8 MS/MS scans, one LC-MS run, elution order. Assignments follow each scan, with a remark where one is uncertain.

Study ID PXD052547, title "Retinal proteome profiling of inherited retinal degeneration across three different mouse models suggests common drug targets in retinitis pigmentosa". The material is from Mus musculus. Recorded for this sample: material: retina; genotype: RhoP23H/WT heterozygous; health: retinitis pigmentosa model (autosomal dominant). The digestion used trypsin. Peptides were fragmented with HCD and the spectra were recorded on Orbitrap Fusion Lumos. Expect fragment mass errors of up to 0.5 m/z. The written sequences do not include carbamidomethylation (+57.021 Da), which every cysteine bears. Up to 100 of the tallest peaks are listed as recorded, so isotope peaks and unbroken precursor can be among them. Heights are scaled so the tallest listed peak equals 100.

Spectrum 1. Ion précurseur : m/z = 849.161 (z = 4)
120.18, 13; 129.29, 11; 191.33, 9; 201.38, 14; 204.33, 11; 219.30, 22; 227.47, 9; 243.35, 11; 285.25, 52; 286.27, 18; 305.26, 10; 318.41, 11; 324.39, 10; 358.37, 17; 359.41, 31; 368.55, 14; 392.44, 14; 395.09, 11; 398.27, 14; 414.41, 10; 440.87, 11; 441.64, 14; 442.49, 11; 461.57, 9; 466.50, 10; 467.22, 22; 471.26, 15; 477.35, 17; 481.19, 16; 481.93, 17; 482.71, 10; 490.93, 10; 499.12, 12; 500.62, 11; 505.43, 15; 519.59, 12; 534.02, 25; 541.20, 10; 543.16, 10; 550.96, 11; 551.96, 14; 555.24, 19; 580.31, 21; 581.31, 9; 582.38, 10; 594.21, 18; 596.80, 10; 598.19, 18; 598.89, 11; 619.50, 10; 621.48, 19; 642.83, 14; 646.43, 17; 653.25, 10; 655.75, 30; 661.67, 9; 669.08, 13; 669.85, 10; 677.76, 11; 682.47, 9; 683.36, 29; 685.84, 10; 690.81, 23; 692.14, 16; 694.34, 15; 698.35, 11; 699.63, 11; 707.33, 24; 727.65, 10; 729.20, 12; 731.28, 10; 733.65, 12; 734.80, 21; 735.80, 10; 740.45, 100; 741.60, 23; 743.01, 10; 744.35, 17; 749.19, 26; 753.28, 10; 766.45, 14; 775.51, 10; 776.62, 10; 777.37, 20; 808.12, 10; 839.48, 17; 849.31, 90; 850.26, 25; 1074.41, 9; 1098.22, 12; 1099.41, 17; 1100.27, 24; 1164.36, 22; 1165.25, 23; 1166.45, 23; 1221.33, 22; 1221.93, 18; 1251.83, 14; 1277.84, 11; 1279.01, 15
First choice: FHEFHSPALEDADFDNKPMVLLVGQYSTGK at M+1 (75%); or FHEFHSPALEDADFDN[Deamidated]KPMVLLVGQYSTGK (15%)
Labelled peaks, assuming the first:
* 120.18 = immonium F
* 204.33 = y2
* 285.25 = b2
* 305.26 = y3
* 555.24 = y5
* 683.36 = y6
* 698.35 = b5
* 740.45 = y7
* 741.60 = y7 M+1
* 839.48 = y8
* 1164.36 = y21++ or b20++
* 1221.33 = b21++

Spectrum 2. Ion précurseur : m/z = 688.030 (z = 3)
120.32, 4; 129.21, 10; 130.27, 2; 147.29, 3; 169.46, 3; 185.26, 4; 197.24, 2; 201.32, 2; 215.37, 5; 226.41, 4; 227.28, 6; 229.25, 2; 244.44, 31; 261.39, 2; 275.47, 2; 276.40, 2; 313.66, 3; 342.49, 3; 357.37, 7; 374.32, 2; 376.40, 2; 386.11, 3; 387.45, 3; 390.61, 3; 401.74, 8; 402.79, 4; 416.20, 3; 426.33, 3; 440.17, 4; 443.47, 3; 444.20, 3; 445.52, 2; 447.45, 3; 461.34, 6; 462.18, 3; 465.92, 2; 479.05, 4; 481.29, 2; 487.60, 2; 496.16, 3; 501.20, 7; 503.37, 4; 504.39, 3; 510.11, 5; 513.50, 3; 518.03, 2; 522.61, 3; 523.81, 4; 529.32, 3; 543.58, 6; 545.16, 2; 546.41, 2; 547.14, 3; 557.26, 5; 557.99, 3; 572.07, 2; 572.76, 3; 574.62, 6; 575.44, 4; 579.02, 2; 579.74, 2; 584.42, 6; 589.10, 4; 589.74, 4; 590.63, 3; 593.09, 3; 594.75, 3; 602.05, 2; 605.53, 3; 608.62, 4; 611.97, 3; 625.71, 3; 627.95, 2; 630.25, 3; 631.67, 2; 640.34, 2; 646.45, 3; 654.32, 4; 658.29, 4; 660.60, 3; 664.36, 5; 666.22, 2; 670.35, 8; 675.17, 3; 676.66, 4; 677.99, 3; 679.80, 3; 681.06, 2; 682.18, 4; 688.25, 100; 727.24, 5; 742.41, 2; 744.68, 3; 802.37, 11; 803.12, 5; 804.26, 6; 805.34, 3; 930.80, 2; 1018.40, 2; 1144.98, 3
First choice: KFLDGNELTLADCNLLPK at M+1 (90%)
Modifications: only the fixed ones
Labelled peaks:
* 120.32 = immonium F
* 129.21 = y1-H2O
* 147.29 = y1
* 244.44 = y2
* 357.37 = y3
* 465.92 = y8++
* 510.11 = b9++
* 522.61 = y9++
* 584.42 = y5
* 602.05 = b11++
* 804.26 = b7
* 805.34 = b7 M+1
* 1018.40 = b9

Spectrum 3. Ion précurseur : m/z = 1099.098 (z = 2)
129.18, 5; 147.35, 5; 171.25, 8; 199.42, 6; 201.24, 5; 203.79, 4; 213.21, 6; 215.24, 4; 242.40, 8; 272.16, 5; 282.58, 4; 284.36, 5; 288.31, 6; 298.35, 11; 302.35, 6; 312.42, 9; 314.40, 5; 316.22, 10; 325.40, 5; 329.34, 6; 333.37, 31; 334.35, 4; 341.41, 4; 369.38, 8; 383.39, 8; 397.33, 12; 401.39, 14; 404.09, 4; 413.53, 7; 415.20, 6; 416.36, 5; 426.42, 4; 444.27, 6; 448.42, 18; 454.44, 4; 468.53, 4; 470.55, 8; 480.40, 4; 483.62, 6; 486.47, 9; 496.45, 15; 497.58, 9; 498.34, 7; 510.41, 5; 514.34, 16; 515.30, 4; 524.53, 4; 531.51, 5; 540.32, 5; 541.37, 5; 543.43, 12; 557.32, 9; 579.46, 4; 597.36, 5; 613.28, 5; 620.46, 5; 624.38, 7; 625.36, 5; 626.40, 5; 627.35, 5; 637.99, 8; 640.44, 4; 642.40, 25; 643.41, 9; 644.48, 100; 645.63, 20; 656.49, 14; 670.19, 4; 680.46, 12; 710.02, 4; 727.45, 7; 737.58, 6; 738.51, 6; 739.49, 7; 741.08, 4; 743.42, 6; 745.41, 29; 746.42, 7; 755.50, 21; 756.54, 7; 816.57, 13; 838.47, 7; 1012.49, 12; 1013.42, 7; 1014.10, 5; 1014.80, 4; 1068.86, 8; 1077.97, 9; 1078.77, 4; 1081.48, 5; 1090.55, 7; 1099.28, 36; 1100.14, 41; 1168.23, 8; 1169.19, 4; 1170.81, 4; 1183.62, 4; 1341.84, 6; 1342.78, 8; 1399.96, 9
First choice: VVDSLQLTGTK[Carbamyl]PVATPVDWK (90%)
Modifications: carbamylation on K11
Labelled peaks:
* 129.18 = y1-H2O
* 147.35 = y1
* 171.25 = a2
* 199.42 = b2
* 314.40 = b3
* 316.22 = y2-NH3
* 333.37 = y2
* 383.39 = b4-H2O
* 401.39 = b4
* 448.42 = y3
* 486.47 = a5
* 496.45 = b5-H2O
* 514.34 = b5
* 515.30 = b5 M+1
* 624.38 = b6-H2O
* 627.35 = y5-NH3
* 642.40 = b6
* 643.41 = b6 M+1
* 644.48 = y5
* 645.63 = y5 M+1
* 737.58 = b7-H2O
* 745.41 = y6
* 746.42 = y6 M+1
* 755.50 = b7
* 756.54 = b7 M+1
* 816.57 = y7
* 838.47 = b8-H2O
* 1012.49 = y9
* 1013.42 = y9 M+1
* 1014.80 = b10
* 1183.62 = y10
* 1341.84 = y12

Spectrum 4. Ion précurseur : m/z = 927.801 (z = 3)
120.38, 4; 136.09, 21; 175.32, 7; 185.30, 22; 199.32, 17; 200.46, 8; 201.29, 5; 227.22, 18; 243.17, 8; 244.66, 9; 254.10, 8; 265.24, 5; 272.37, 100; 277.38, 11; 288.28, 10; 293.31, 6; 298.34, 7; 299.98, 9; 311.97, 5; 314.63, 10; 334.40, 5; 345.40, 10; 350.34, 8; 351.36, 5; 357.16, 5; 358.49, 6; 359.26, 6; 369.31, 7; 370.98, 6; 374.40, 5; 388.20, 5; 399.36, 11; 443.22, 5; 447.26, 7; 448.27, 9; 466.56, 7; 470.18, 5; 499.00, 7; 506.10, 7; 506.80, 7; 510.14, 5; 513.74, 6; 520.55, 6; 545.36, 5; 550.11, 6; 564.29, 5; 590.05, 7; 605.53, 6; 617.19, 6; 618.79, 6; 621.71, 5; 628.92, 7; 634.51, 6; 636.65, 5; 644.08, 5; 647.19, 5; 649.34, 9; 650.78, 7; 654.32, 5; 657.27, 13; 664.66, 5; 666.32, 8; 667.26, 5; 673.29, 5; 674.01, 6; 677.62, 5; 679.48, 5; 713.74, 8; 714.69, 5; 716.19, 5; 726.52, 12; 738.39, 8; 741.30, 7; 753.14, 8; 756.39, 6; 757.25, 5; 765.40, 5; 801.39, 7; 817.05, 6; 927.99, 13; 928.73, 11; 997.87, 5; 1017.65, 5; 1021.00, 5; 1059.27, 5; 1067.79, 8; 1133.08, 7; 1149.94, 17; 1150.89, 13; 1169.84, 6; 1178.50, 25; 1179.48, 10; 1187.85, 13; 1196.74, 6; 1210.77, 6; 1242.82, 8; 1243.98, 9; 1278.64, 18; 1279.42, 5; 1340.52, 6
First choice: not identified

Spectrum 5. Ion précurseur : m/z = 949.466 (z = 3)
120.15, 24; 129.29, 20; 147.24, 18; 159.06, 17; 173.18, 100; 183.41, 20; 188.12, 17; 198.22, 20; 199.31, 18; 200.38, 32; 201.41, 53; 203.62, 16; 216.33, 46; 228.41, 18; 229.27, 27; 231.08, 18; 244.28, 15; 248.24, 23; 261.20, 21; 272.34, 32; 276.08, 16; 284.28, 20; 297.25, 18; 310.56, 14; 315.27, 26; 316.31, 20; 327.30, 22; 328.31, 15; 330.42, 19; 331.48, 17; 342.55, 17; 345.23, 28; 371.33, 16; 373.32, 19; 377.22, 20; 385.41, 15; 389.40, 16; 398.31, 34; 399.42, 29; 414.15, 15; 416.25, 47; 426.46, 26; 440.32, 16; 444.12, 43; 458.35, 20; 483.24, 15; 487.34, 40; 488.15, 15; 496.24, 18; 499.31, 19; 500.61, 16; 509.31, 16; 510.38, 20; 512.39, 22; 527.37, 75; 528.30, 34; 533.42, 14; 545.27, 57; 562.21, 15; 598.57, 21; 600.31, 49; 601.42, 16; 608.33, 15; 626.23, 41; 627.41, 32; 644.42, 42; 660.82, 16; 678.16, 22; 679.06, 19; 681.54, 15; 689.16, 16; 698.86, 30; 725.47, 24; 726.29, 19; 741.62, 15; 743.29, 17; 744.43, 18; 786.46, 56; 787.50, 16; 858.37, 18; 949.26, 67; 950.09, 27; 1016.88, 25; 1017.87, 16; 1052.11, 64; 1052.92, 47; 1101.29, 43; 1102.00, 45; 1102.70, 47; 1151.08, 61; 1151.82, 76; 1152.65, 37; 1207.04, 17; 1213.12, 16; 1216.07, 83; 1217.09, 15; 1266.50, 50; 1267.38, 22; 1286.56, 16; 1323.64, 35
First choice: SINTEVVACSVDSQFTHLAWIN[Deamidated]TPR (60%); or SINTEVVACSVDSQ[Deamidated]FTHLAWINTPR (10%)
Labelled peaks, assuming the first:
* 120.15 = immonium F
* 159.06 = immonium W
* 173.18 = a2
* 272.34 = y2
* 297.25 = b3-H2O
* 315.27 = b3
* 373.32 = y3
* 416.25 = b4
* 545.27 = b5
* 644.42 = b6
* 725.47 = b7-H2O
* 743.29 = y12++ or b7
* 786.46 = y13++
* 858.37 = y7
* 1102.00 = y19++
* 1151.82 = y20++
* 1216.07 = y21++
* 1266.50 = y22++
* 1323.64 = y23++

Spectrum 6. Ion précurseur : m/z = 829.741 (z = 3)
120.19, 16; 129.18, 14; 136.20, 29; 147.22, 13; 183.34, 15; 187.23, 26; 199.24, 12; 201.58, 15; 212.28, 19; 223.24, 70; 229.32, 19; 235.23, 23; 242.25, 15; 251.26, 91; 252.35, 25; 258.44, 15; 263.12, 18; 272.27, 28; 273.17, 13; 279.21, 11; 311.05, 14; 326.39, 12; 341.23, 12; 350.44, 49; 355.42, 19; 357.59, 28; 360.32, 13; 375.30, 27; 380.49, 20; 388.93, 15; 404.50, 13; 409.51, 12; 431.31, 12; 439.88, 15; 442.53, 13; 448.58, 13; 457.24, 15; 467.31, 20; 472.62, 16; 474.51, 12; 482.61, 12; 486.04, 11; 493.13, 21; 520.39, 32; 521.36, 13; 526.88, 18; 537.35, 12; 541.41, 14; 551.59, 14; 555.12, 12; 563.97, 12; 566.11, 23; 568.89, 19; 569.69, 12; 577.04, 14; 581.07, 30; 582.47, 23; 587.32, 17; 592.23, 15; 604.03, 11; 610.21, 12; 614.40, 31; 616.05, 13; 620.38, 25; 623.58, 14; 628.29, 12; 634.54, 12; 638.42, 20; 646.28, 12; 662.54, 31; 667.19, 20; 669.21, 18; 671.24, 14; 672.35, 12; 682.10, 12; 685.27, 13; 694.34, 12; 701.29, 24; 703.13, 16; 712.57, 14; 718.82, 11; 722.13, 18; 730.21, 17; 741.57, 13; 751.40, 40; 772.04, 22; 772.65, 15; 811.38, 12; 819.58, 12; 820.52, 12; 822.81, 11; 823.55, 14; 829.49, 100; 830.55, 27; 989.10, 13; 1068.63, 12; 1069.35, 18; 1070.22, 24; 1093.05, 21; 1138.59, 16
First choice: RFPTCPLIPMFVDSDTVSEFK at M+1 (45%)
Labelled peaks:
* 120.19 = immonium F
* 129.18 = a1 or y1-H2O
* 147.22 = y1
* 563.97 = y10++
* 662.54 = b5
* 703.13 = y12++
* 751.40 = y13++
* 989.10 = b17++

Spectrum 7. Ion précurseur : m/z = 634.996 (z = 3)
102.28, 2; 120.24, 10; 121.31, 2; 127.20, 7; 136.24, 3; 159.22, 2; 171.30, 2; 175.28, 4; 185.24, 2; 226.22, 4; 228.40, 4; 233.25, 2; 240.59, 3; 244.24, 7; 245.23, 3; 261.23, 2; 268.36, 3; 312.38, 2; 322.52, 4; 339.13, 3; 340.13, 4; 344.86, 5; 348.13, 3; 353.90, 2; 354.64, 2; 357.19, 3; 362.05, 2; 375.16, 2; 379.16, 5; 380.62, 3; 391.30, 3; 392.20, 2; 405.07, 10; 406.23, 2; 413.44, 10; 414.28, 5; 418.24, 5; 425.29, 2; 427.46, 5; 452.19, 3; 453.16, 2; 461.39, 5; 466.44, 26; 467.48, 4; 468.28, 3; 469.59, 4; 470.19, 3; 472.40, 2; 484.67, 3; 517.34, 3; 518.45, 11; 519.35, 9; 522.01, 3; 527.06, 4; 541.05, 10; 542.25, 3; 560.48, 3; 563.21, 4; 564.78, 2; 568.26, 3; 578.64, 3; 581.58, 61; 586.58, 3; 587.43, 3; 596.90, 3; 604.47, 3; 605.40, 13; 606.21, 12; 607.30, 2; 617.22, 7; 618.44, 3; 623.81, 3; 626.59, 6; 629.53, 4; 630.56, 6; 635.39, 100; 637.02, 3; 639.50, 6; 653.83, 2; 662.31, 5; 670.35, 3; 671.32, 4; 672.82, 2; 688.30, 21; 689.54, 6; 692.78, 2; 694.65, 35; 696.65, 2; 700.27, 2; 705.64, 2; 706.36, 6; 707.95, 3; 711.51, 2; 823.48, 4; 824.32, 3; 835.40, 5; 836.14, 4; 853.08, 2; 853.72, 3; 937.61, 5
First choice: DHPTAATKMSRALAEFR at M+1 (40%)
Labelled peaks:
* 120.24 = immonium F
* 127.20 = b2++
* 175.28 = y1
* 466.44 = y8-H2O++
* 518.45 = y14+++
* 541.05 = y9++
* 617.22 = y5-H2O
* 688.30 = y6-H2O
* 706.36 = y6

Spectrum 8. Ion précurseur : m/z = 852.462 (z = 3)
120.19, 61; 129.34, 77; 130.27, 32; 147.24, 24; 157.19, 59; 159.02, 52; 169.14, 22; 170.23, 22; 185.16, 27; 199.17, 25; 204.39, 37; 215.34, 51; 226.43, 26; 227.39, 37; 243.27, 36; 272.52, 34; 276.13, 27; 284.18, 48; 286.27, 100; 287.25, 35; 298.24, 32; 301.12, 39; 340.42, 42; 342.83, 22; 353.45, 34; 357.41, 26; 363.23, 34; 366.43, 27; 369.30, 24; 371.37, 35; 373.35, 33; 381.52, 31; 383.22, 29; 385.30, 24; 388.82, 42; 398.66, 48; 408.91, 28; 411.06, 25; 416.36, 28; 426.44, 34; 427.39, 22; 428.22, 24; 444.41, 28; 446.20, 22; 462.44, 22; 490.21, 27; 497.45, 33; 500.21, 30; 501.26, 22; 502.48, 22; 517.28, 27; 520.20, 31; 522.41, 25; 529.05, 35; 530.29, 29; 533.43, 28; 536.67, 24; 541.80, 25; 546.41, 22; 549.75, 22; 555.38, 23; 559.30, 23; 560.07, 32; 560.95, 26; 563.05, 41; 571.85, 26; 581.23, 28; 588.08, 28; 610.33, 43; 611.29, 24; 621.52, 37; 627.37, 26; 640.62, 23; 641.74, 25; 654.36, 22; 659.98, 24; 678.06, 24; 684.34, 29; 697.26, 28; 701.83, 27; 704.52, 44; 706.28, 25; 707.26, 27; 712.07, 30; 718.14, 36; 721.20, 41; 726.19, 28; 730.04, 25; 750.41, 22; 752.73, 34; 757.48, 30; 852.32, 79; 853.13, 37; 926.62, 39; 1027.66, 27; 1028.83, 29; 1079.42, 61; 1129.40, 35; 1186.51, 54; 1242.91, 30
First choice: GVEITGFPEAQALGLQVFHAGTALK at M+1 (50%); or GVEITGFPEAQALGLQ[Deamidated]VFHAGTALK (30%); or GVEITGFPEAQ[Deamidated]ALGLQVFHAGTALK (5%)
Labelled peaks, assuming the first:
* 120.19 = immonium F
* 129.34 = a2 or y1-H2O
* 147.24 = y1
* 157.19 = b2
* 286.27 = b3
* 500.21 = b5
* 621.52 = y12++
* 678.06 = y13++
* 704.52 = b7
* 757.48 = y22+++